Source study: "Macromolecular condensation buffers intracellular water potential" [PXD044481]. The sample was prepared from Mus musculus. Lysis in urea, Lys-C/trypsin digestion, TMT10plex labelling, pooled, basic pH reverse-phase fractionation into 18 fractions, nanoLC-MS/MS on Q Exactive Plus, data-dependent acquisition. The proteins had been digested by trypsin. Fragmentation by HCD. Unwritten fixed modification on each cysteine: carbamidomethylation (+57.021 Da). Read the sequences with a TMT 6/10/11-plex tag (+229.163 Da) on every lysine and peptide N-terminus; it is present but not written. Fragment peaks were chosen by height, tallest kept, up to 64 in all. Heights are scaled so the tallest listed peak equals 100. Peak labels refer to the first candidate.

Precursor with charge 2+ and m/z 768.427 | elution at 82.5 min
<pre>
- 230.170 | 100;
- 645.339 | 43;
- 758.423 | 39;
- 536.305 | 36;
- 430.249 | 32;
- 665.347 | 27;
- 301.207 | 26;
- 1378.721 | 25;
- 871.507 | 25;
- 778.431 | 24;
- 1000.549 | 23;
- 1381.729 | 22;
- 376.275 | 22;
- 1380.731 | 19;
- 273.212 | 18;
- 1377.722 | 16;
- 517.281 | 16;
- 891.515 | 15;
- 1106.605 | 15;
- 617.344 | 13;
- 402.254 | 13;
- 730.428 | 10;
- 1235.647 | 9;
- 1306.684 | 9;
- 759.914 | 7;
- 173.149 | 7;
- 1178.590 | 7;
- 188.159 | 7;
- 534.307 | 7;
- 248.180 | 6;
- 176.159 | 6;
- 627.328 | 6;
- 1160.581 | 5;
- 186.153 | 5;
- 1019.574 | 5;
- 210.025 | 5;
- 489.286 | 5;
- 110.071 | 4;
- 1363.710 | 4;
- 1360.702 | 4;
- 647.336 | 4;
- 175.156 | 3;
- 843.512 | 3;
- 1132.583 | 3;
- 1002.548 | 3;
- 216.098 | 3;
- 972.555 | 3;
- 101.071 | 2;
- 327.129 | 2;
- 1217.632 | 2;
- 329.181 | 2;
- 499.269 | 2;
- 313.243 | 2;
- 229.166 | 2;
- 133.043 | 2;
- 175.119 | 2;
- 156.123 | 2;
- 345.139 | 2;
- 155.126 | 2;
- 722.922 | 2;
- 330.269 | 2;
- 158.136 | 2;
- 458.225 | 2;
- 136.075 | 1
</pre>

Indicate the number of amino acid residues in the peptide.
A total of 9 residues.

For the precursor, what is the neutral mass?
1534.839 Da, found by subtracting 1.00728 from the m/z and multiplying the difference by 2.

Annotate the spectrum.
101.07 (immonium Q), 133.04 (immonium C(cam)), 216.10 (internal SQ), 230.17 (whole tag), 273.21 (a1), 301.21 (b1), 327.13 (internal ESQ-H2O), 329.18 (internal SQL), 345.14 (internal ESQ), 376.28 (y1), 402.25 (a2), 430.25 (b2), 458.23 (internal ESQL), 489.29 (a3), 499.27 (b3-H2O), 517.28 (b3), 536.31 (y2), 617.34 (a4), 627.33 (b4-H2O), 645.34 (b4), 647.34 (y3-H2O), 665.35 (y3), 730.43 (a5), 758.42 (b5), 759.91 (parent-NH3++), 778.43 (y4), 843.51 (a6), 871.51 (b6), 891.52 (y5), 972.56 (a7), 1000.55 (b7), 1002.55 (y6-NH3), 1019.57 (y6), 1106.61 (y7), 1132.58 (a8), 1160.58 (b8), 1217.63 (y8-H2O), 1235.65 (y8)

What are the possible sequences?
AESQLLECK (confidence 0.99)

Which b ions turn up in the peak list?
b1, b2, b3, b4, b5, b6, b7 and b8.